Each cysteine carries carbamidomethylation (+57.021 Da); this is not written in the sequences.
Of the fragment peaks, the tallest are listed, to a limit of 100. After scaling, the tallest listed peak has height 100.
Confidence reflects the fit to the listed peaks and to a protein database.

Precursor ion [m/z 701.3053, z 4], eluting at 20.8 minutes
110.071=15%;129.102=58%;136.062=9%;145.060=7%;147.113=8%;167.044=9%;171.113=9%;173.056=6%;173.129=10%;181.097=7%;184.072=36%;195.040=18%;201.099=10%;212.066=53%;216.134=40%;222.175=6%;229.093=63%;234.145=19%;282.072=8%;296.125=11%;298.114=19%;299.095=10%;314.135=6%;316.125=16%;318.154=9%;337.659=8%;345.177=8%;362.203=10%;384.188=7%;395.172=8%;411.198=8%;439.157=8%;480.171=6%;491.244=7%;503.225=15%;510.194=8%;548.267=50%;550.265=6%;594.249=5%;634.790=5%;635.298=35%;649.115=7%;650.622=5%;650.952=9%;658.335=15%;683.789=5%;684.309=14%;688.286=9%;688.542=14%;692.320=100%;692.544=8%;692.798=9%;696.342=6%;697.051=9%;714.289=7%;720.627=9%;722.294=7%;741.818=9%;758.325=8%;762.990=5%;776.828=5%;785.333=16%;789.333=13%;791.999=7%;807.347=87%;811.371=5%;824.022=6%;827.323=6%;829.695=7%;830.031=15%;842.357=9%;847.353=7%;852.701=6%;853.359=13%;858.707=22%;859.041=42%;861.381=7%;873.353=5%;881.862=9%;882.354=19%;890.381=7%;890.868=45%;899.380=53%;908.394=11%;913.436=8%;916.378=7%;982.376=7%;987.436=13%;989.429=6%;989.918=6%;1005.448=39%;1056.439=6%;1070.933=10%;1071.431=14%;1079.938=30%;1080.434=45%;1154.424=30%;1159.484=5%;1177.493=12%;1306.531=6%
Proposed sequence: NNSLSKPDDSTEAHEGDPTN[Deamidated]GSGEQSK
P(correct): 99%
Competing matches: -
Mods: deamidation on N20
Formula: C110H172N34O52
Precursor mass error: +2.2 ppm
Observed mass: 2801.192 Da
Labelled peaks: 692.320 y7+; 807.347 y8+; 229.093 b2+; 129.102 y1-H2O+; 212.066 b2-NH3+; 899.380 b17++; 548.267 y5+; 890.868 b17-NH3++; 1080.434 y21++ 13C; 859.041 y25+++ 13C; 216.134 y2-H2O+; 1005.448 y10+; 635.298 y6+; 1079.938 y21++; 858.707 y25+++; 234.145 y2+; 298.114 b3-H2O+; 316.125 b3+; 110.071 Imm-H; 503.225 y10++; 830.031 y24+++ 13C; 1071.431 y21-NH3++; 987.436 y10-H2O+; 789.333 y8-H2O+; 1177.493 y12+; 908.394 y9+; 296.125 internal DPT-H2O; 201.099 a2+; 362.203 y3+; 299.095 b3-NH3+; 1070.933 y21-H2O++; 697.051 precursor-NH3++++; 318.154 y6++; 337.659 y7-H2O++; 345.177 y3-NH3+; 147.113 y1+; 439.157 internal HEGD; 395.172 y8-H2O++; 411.198 b4-H2O+; 791.999 y23+++; 890.381 y9-H2O+; 491.244 y4+; 916.378 y18++; 145.060 internal GS; 829.695 y24+++; 989.429 b19-H2O++; 989.918 b19-NH3++; 173.056 internal GD; 314.135 internal DPT; 1306.531 y13+; 1159.484 y12-H2O+; 762.990 y22+++

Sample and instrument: organism=Homo sapiens. Experimental condition: extract: whole proteome; method: triplex SILAC (light/medium/heavy), basic reversed-phase fractionation, Q Exactive; silac mix: light lenalidomide 1 uM, medium lenalidomide 10 uM, heavy DMSO; fraction: 04. Cleavage enzyme: trypsin. Precursors were fragmented using HCD.